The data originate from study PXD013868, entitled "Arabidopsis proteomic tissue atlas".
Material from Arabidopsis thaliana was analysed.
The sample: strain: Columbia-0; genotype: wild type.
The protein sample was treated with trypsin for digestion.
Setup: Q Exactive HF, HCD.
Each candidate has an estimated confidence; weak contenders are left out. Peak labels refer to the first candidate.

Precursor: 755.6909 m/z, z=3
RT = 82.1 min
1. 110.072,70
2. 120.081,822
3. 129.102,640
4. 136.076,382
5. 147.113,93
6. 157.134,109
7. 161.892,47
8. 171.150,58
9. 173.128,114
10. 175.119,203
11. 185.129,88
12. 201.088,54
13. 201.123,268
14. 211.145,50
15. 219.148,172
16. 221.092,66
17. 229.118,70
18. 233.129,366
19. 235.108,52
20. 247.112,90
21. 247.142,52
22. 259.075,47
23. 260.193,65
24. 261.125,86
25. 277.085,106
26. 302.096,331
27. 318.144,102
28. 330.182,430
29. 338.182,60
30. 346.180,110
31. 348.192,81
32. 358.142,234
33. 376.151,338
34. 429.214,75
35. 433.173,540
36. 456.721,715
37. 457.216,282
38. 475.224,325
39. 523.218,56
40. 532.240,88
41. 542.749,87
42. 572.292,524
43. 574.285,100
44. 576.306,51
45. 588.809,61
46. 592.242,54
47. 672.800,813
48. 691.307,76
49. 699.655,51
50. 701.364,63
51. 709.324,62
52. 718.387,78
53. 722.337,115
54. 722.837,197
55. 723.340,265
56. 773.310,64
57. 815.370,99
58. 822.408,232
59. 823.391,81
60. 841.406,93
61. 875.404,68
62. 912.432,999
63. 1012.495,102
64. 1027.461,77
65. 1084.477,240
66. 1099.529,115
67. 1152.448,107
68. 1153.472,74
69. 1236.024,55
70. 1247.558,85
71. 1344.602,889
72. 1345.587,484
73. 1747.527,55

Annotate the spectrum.
| m/z | ion |
|---|---|
| 175.12 | y1 |
| 338.18 | y2 |
| 572.29 | y4 |
| 815.37 | y6 |
| 912.43 | y7 |
| 456.72 | y7++ |
| 1027.46 | y8 |
| 1084.48 | y9 |
| 542.75 | y9++ |
| 1247.56 | y10 |
| 1344.60 | y11 |
| 672.80 | y11++ |
| 722.34 | y12++ |
| 201.12 | b2 |
| 348.19 | b3 |
| 576.31 | b5 |
| 723.34 | b6 |
| 822.41 | b7 |
| 330.18 | b3-H2O |
| 173.13 | a2 |
| 219.15 | internal FV-CO |
| 221.09 | internal YG |
| 229.12 | internal VE |
| 233.13 | internal PY-CO |
| 235.11 | internal SF |
| 247.11 | internal M[Oxidation]V |
| 247.14 | internal FV |
| 259.08 | internal EM[Oxidation]-H2O |
| 261.13 | internal PY |
| 277.09 | internal EM[Oxidation] |
| 318.14 | internal PYG |
| 346.18 | internal M[Oxidation]VV |
| 358.14 | internal VEM[Oxidation]-H2O |
| 376.15 | internal VEM[Oxidation] |
| 433.17 | internal PYGD |
| 475.22 | internal VEM[Oxidation]V |
| 110.07 | immonium H |
| 120.08 | immonium F |
| 136.08 | immonium Y |
| 722.84 | y12++ isotope |

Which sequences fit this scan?
LSFVEM[Oxidation]VVPYGDPNEPHYR (99%)

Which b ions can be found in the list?
b2, b3, b5, b6 and b7.

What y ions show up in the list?
y1, y2, y4, y6, y7, y8, y9, y10, y11 and y12.

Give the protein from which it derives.
Amine oxidase [copper-containing] zeta, peroxisomal (CuAOzeta, Q8L866), residues 389 to 407 (other genes whose proteins hold it: 1).